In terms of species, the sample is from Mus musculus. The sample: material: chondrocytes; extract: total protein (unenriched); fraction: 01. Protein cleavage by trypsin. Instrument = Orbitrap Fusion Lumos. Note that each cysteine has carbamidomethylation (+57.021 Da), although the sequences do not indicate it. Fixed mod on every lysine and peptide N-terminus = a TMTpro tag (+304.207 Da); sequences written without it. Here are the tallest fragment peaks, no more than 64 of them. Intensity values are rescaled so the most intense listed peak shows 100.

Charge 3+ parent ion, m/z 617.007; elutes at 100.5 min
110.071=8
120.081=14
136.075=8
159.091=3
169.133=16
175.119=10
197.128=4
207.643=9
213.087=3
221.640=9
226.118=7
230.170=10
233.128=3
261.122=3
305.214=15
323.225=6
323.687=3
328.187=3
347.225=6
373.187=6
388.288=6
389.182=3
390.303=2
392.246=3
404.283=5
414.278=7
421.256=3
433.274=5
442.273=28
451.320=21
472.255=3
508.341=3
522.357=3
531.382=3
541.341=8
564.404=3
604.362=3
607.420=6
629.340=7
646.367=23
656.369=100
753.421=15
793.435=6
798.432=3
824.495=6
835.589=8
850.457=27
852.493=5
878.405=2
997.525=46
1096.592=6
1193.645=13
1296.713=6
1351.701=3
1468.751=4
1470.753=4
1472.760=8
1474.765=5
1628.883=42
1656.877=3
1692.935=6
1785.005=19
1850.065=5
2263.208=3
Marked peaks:
175.119	y1+ +R
421.256	y3+ +FV
646.367	y5+ +PQ
323.687	y5++
793.435	y6+ +F
850.457	y7+ +G
997.525	y8+ +F
1096.592	y9+ +V
1193.645	y10+ +P
442.273	b1+ +H
221.640	b1++
541.341	b2+ +V
656.369	b3+ +D
753.421	b4+ +P
852.493	b5+ +V
629.340	y5-NH3+
1656.877	b12-H2O+
414.278	a1+
824.495	a5+
169.133	PV-CO internal
197.128	PV internal
213.087	DP internal
226.118	PQ internal
373.187	FPQ internal
472.255	PQFV internal
110.071	immonium H
120.081	immonium F
305.214	tag ion
Potential peptides:
* HVDPVFGFPQFVR: 0.99
Molecular formula: C83[13C]7H130N20[15N]2O20
Calculated monoisotopic mass: 1848.0007 Da
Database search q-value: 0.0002
Protein match: Ribonuclease H2 subunit A (Rnaseh2a, Q9CWY8)
Location: 224-236
Protein's organism: Mus musculus
Precursor neutral mass: 1847.999 Da
Residues the ladder does not order: P9-Q10, F11-V12